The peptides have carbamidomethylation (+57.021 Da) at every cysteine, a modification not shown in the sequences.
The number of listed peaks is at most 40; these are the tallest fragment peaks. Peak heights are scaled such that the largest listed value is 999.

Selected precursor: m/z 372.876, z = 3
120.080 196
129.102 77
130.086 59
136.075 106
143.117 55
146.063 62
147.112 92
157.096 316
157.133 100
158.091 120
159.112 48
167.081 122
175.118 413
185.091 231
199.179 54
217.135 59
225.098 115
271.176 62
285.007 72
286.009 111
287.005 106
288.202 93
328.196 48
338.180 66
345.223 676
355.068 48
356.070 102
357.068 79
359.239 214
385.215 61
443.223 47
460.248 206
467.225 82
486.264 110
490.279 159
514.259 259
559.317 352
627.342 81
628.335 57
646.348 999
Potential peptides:
- LRDEIMALR (near certain)
PTMs: none; Molecular formula: C47H85N15O14S; Intensity explained: 25%; Backbone bonds with an ion: 6 of 8; Protein: Dystonin (Dst, Q91ZU6); Location: 469-477; Protein's organism: Mus musculus
Peak assignments:
| m/z | ion |
|---|---|
| 158.091 | y1-NH3 |
| 175.118 | y1 |
| 271.176 | y2-NH3 |
| 288.202 | y2 |
| 359.239 | y3 |
| 385.215 | b3 |
| 486.264 | a4 |
| 490.279 | y4 |
| 514.259 | b4 |
| 627.342 | b5 |

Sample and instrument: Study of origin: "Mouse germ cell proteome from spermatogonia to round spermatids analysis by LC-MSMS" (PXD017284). The sample analysed here came from Mus musculus. Recorded for this sample: material: male germ cells; fraction: fraction 3. The digest was prepared with trypsin. For these measurements the instrument was Q Exactive HF and fragmentation was done by HCD.